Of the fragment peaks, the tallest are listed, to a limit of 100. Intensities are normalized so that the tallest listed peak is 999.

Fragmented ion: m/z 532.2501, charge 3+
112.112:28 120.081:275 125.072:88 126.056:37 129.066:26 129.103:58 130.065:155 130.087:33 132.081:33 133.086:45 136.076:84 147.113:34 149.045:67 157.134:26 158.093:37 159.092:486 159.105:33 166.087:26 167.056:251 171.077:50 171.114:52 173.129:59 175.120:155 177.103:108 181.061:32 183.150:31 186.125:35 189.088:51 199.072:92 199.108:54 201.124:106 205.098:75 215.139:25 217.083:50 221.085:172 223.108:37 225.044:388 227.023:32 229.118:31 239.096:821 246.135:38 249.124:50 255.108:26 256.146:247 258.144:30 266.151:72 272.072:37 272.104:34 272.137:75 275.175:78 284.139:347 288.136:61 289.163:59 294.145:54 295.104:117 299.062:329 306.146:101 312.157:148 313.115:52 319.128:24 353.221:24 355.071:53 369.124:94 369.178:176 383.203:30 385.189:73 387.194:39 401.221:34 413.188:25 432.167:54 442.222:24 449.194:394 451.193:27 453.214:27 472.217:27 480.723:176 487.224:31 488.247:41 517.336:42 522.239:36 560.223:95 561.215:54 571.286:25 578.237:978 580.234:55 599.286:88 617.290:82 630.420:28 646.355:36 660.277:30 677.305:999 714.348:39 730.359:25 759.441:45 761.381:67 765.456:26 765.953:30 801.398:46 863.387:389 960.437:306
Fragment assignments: 175.120 is y1, 289.163 is y2, 449.194 is y3, 578.237 is y4, 677.305 is y5, 863.387 is y6, 960.437 is y7, 480.723 is y7(2+), 217.083 is b2, 158.093 is y1-17, 272.137 is y2-17, 432.167 is y3-17, 560.223 is y4-18, 561.215 is y4-17, 660.277 is y5-17, 522.239 is y8-18(2+), 199.072 is b2-18, 312.157 is b3-18, 369.178 is b4-18, 617.290 is b6-18, 714.348 is b7-18, 189.088 is a2, 171.114 is int. IG, 173.129 is int. SI-28, 177.103 is int. GF-28, 199.108 is int. TP, 201.124 is int. SI, 205.098 is int. GF, 229.118 is int. VE, 249.124 is int. FT, 256.146 is int. PW-28, 258.144 is int. SIG, 284.139 is int. PW, 288.136 is int. GFT-18, 306.146 is int. GFT, 385.189 is int. TPW, 120.081 is immonium F, 159.092 is immonium W
Top candidate: ESIGFTPWVEC[Carbamidomethyl]NR
Confidence: 0.99
Could also be: nothing close
Modifications: carbamidomethylation on C11
Chemical formula: C70H103N19O22S
Calculated mass: 1593.7246 Da
Precursor mass error: +2.4 ppm
Matched intensity: 60%
Cleavages seen: 8 of 12
Measured neutral mass: 1593.728 Da
Order taken from the database: E1-S2, I3-T6

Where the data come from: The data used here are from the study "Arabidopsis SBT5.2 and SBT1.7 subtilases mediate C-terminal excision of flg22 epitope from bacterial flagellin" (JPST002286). Sample conditions: organism: Arabidopsis thaliana; strain: Columbia; material: submerged culture medium; genotype: wild type; medium: B5 liquid medium with 1% sucrose; extract: Lys-C/trypsin digest. Enzymatic digestion was performed using trypsin. Instrument and fragmentation method: Q Exactive, HCD.